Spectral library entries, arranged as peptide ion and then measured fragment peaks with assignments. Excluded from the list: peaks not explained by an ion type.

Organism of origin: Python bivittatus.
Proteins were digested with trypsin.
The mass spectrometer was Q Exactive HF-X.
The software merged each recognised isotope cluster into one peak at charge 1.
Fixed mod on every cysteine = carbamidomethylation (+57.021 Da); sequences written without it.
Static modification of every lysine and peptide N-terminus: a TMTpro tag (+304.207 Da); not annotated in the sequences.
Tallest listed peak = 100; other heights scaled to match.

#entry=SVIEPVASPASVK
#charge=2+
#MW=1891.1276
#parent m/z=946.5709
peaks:
* 305.2143 Th / 15.0 tag ion
* 355.1976 Th / 5.1 int PVAS
* 392.2464 Th / 37.7 b1
* 451.3199 Th / 52.0 y1
* 463.3200 Th / 11.3 a2
* 473.3046 Th / 7.2 b2-H2O
* 491.3148 Th / 45.4 b2
* 550.3882 Th / 14.1 y2
* 576.4038 Th / 6.8 a3
* 604.3990 Th / 50.0 b3
* 637.4205 Th / 26.1 y3
* 705.4464 Th / 10.3 a4
* 708.4567 Th / 4.0 y4
* 733.4420 Th / 100.0 b4
* 805.5103 Th / 72.3 y5
* 830.4938 Th / 9.0 b5
* 892.5428 Th / 32.2 y6
* 929.5629 Th / 20.6 b6
* 963.5796 Th / 9.6 y7
* 964.5822 Th / 11.3 y7 M+1
* 1000.6017 Th / 22.0 b7
* 1069.6205 Th / 6.5 b8-H2O
* 1087.6318 Th / 19.6 b8
* 1159.7006 Th / 53.9 y9
Estimated confidence: 0.99

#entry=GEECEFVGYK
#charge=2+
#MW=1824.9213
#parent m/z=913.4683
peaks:
* 305.2144 Th / 12.8 tag ion
* 362.2361 Th / 5.8 b1
* 451.3200 Th / 23.6 y1
* 491.2787 Th / 8.2 b2
* 592.3264 Th / 3.3 a3
* 614.3839 Th / 8.2 y2
* 620.3215 Th / 10.6 b3
* 671.4050 Th / 42.5 y3
* 752.3576 Th / 3.7 a4
* 770.4733 Th / 15.1 y4
* 780.3524 Th / 7.7 b4
* 881.4021 Th / 6.2 a5
* 909.3947 Th / 23.9 b5
* 917.5422 Th / 11.9 y5
* 1028.4677 Th / 10.9 a6
* 1046.5861 Th / 3.9 y6
* 1056.4631 Th / 38.7 b6
* 1127.5378 Th / 5.7 a7
* 1155.5314 Th / 34.1 b7
* 1206.6151 Th / 5.4 y7
* 1212.5530 Th / 16.0 b8
* 1335.6591 Th / 3.1 y8
* 1347.6195 Th / 4.0 a9
* 1375.6162 Th / 9.5 b9
* 1825.9316 Th / 100.0 precursor
Estimated confidence: 0.99

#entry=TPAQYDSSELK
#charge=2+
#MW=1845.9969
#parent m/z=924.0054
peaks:
* 297.1557 Th / 10.4 int PAQ
* 305.2143 Th / 20.1 tag ion
* 378.2671 Th / 18.0 a1
* 406.2621 Th / 98.2 b1
* 451.3200 Th / 39.5 y1
* 564.4042 Th / 22.6 y2
* 574.3522 Th / 12.5 b3
* 575.2463 Th / 7.0 int PAQYD
* 693.4469 Th / 9.0 y3
* 702.4107 Th / 15.2 b4
* 780.4787 Th / 10.2 y4
* 865.4726 Th / 6.6 b5
* 867.5110 Th / 31.1 y5
* 980.5009 Th / 17.4 b6
* 982.5375 Th / 15.6 y6
* 1136.5458 Th / 4.1 b8-H2O
* 1145.6012 Th / 14.3 y7
* 1265.5958 Th / 4.0 b9-H2O
* 1273.6606 Th / 6.1 y8
* 1283.6138 Th / 20.6 b9
* 1396.6910 Th / 7.4 b10
* 1423.7360 Th / 4.1 y10-H2O
* 1441.7491 Th / 50.1 y10
* 1847.0037 Th / 100.0 precursor
Estimated confidence: 0.99